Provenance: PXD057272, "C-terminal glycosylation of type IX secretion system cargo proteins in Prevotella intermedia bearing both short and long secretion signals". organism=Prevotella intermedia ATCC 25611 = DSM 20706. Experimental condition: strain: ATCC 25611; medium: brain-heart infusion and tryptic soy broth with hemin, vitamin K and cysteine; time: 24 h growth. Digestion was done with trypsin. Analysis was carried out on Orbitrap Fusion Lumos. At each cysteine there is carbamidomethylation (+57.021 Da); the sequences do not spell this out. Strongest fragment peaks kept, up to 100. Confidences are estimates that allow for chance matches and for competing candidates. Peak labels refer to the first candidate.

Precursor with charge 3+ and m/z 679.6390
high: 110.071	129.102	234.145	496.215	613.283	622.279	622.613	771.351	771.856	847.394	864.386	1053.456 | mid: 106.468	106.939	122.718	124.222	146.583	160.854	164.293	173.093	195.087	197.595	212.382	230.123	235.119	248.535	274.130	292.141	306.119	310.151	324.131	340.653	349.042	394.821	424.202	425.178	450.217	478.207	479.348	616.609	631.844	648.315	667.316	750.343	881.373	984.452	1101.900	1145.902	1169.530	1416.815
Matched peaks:
  234.145 y2
  450.217 y4
  613.283 y5
  750.343 y6
  847.394 y7
  424.202 y7++
  984.452 y8
  1169.530 y10
  771.351 y14++
  864.386 y16++
  622.279 y17+++
  173.093 b2
  310.151 b3
  496.215 b5
  340.653 b7++
  1053.456 b11
  129.102 y1-H2O
  292.141 b3-H2O
  478.207 b5-H2O
  195.087 HG internal
  235.119 HP internal
  306.119 HGE-H2O internal
  324.131 HGE internal
  425.178 THGE internal
  110.071 imm H
  622.613 y17+++ isotope
  771.856 y14++ isotope
Proposed peptide: ATHGEPSSTNAHPHYSESK - 99%
Modified residues: none
Chemical formula: C85H125N27O32
Theoretical neutral mass: 2035.8984 Da
Error: -1.6 ppm
Intensity explained: 74%
Bonds covered: 11 of 18
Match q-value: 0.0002
Source protein: Glutamine--fructose-6-phosphate aminotransferase [isomerizing] (glmS, A0A1P8JKJ2)
Position in protein: 77-95
Taxon: Prevotella intermedia
Precursor neutral mass: 2035.895 Da
Residues the ladder does not order: A1-T2, G4-E5, P6-S7, S8-T9, N10-A11, S16-E17, S18-K19